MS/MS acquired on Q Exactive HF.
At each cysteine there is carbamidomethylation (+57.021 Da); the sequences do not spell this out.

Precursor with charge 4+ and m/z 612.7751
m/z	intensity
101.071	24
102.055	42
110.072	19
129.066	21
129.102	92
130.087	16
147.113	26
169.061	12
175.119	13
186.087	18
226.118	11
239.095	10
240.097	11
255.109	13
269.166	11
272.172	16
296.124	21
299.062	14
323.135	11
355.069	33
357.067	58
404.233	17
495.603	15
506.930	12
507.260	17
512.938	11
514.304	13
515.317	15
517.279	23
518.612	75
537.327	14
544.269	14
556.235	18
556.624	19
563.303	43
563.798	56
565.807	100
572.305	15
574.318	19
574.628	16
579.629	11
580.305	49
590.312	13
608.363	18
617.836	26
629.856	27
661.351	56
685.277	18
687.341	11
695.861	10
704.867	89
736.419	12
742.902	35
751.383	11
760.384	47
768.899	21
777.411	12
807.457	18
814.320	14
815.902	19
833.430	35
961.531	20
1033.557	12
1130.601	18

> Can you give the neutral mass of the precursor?
Using (m/z − 1.00728) × 4, the mass is 2447.071 Da.

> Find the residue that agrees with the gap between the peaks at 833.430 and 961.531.
Subtraction gives 128.101, which matches the residue mass of lysine (K) (128.095).

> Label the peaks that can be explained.
y1 147.11; y5 590.31; y7 833.43; y8 961.53; y10 2+ 574.32; y11 2+ 617.84; y12 2+ 661.35; y13 2+ 704.87; y14 2+ 768.90; y14 3+ 512.94; y1-H2O 129.10; y1-NH3 130.09; y5-H2O 572.31; y10-NH3 1130.60; y10-NH3 2+ 565.81; y13-H2O 2+ 695.86; y14-NH3 2+ 760.38; b5-H3PO4 556.24; b6-H3PO4 685.28; b7-H3PO4 814.32; immonium Q 101.07; immonium E 102.06

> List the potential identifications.
NDKS(+79.97)EEEQSSSSVKKDETNVK - 99%

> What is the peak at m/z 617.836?
The peak at m/z 617.836 is y11 2+: the last 11 residues (SSVKKDETNVK), charge 2+.

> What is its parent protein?
Heterogeneous nuclear ribonucleoproteins C1/C2 (HNRNPC, P07910), residues 230 to 250.

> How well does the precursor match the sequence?
Calculated m/z: 612.7748; error: +0.5 ppm.